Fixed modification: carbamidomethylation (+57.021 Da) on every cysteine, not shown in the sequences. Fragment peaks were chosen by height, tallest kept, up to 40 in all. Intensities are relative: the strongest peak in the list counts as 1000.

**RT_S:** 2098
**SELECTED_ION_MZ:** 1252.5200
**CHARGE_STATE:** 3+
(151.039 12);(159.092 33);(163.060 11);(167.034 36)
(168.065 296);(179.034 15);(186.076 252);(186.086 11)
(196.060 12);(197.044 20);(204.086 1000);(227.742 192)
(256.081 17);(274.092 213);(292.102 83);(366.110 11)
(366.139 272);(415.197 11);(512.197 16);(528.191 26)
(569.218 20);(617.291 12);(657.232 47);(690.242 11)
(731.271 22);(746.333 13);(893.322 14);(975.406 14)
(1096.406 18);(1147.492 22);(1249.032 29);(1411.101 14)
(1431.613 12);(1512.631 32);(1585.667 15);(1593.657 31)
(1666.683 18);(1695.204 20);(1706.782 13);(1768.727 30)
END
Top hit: LDWLGNCSGLNDESYGYK carrying about 1664 Da of N-glycan of unsettled composition, taking the precursor as the M+1 isotope peak, probable, 90%
Observed mass: 3754.538 Da
Fragment ions:
* 617.291 = y5
* 746.333 = y6
* 975.406 = y8
* 415.197 = b3
* 168.065 = ox HexNAc-2H2O
* 186.076 = ox HexNAc-H2O
* 204.086 = ox HexNAc
* 366.139 = ox HexHexNAc
* 528.191 = ox Hex2HexNAc
* 1147.492 = Y1^2+
* 1249.032 = Y2^2+
* 1411.101 = Y4^2+
* 159.092 = imm. W

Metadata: Digestion of the proteins employed trypsin. Fragmentation method: HCD.